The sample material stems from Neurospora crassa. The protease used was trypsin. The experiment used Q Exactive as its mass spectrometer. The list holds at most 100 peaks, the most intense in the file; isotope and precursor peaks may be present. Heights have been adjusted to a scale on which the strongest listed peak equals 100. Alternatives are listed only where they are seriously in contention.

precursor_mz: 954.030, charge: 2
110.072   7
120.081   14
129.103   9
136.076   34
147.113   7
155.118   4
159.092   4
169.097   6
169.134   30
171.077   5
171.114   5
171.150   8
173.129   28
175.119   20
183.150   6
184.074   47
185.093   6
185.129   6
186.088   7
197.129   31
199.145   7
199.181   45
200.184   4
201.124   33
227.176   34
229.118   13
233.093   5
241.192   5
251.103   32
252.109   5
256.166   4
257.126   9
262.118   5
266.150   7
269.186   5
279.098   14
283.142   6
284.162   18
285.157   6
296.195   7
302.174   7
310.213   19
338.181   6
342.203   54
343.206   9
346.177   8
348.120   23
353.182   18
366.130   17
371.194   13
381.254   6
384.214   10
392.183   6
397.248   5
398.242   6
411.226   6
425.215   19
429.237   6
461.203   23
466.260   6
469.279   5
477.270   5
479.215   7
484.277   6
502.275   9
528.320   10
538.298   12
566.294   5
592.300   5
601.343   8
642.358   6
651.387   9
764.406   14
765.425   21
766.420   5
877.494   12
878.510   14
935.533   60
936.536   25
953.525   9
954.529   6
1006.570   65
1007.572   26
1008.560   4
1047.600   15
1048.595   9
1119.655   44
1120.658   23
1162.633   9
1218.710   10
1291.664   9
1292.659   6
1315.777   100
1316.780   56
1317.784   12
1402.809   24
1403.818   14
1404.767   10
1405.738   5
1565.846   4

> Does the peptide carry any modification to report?
The answer is no.

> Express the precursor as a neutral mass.
1906.045 Da, the result of (m/z minus 1.00728) times 2.

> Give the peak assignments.
175.119: y1, 338.181: y2, 425.215: y3, 538.298: y4, 651.387: y5, 765.425: y6, 878.510: y7, 935.533: y8, 1006.570: y9, 1119.655: y10, 1315.777: y12, 1402.809: y13, 227.176: b2, 342.203: b3, 592.300: b5, 199.181: a2, 169.134: PV-CO internal, 171.114: GL internal, 173.129: LS-CO internal, 185.093: SP internal, 185.129: LA internal, 197.129: PV internal, 201.124: LS internal, 229.118: LD internal, 233.093: YS-H2O internal, 251.103: YS internal, 266.150: SPV-H2O internal, 279.098: DY internal, 284.162: SPV internal, 285.157: GLN internal, 310.213: PVL internal, 348.120: DYS-H2O internal, 366.130: DYS internal, 392.183: LDY internal, 397.248: SPVL internal, 398.242: GLNL internal, 477.270: LLSY internal, 479.215: LDYS internal, 136.076: Imm-Y, 200.184: a2 M+1, 252.109: YS internal M+1, 343.206: b3 M+1, 936.536: y8 M+1, 1007.572: y9 M+1, 1120.658: y10 M+1, 1316.780: y12 M+1, 1317.784: y12 M+2, 1403.818: y13 M+1

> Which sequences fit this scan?
ILDYSPVLAGLNLLSYR (probable, 90%)

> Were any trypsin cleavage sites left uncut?
The peptide contains none.